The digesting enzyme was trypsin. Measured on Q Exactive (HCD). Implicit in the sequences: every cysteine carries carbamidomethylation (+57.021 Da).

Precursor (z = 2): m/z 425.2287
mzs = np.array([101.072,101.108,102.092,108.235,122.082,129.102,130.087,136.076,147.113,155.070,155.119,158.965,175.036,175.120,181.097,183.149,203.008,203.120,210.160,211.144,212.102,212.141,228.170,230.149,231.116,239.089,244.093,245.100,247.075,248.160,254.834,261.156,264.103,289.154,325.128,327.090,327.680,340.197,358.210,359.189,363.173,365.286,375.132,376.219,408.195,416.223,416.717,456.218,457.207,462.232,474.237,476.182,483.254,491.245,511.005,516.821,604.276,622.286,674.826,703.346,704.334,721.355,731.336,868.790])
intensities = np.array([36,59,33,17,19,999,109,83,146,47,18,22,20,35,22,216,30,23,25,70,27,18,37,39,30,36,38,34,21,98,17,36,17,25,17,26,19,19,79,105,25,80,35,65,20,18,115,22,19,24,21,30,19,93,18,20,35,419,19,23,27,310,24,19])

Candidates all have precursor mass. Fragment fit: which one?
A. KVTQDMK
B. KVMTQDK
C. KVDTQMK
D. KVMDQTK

Answer: D (KVMDQTK). How many b and y ions match? 5 for A, 6 for B, 5 for C and 9 for D.

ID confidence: 99%
Explained peaks: y1-H2O at 129.10, y5 at 622.29, y6 at 721.36, y1 at 147.11, p-NH3++ at 416.72, y1-NH3 at 130.09, y3-NH3 at 359.19, y2 at 248.16, y4 at 491.25, y3-H2O at 358.21, b2-NH3 at 211.14, y3 at 376.22, a1 at 101.11, y2-H2O at 230.15, int. DQ at 244.09, b2 at 228.17, imm Q at 101.07, int. MDQ at 375.13, y5-H2O at 604.28, int. VM at 231.12, int. MDQT at 476.18, y6-NH3 at 704.33, b2-H2O at 210.16, b6 at 703.35, int. VM-CO at 203.12, int. MD at 247.08, b4 at 474.24, b4-NH3 at 457.21, p-H2O++ at 416.22